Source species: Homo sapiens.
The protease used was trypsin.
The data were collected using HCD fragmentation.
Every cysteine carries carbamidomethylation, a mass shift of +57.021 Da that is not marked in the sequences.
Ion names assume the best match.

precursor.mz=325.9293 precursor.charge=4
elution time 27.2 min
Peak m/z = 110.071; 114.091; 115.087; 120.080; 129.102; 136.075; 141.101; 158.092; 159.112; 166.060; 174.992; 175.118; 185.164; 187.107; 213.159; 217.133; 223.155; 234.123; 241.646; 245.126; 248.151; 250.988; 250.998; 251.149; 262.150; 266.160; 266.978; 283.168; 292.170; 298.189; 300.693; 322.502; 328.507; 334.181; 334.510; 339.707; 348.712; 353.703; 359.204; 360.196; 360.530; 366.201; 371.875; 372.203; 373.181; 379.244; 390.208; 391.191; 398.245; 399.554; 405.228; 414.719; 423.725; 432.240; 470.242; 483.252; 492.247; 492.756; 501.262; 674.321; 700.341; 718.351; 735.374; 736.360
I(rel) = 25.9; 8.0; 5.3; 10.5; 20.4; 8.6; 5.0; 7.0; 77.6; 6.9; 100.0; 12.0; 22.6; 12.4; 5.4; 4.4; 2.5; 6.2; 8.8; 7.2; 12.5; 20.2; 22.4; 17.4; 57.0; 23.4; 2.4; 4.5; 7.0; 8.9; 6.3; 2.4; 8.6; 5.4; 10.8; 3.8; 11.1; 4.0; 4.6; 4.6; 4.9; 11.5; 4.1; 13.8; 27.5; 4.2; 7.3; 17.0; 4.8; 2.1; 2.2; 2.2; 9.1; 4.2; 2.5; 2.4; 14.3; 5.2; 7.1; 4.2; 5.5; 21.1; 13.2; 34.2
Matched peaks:
m/z 175.118: y1 +R
m/z 262.150: y2 +S
m/z 391.191: y3 +Q(deam)
m/z 492.247: y4 +T
m/z 736.360: y6 +PF
m/z 501.262: y8++ +HK
m/z 334.510: y8+++
m/z 372.203: y9+++ +I
m/z 405.228: y10+++ +V
m/z 187.107: b2 +SV
m/z 158.092: y1-NH3
m/z 245.126: y2-NH3
m/z 373.181: y3-H2O
m/z 718.351: y6-H2O
m/z 423.725: y7-H2O++
m/z 159.112: a2
m/z 185.164: int VI-CO
m/z 213.159: int VI
m/z 223.155: int IH-CO
m/z 251.149: int IH
m/z 266.160: int HK
m/z 379.244: int IHK
m/z 110.071: immonium H
m/z 120.080: immonium F
Peptide matches:
1. SVIHKPFTQ(deam)SR (99%)
Modifications: deamidation on Q9
Molecular formula: C58H93N17O17
Calculated mass: 1299.6935 Da
Intensity explained: 54%
Cleavages seen: 8 of 10
Taxon: Homo sapiens
Neutral mass: 1299.688 Da
Stretches of unproven order: H4-K5, P6-F7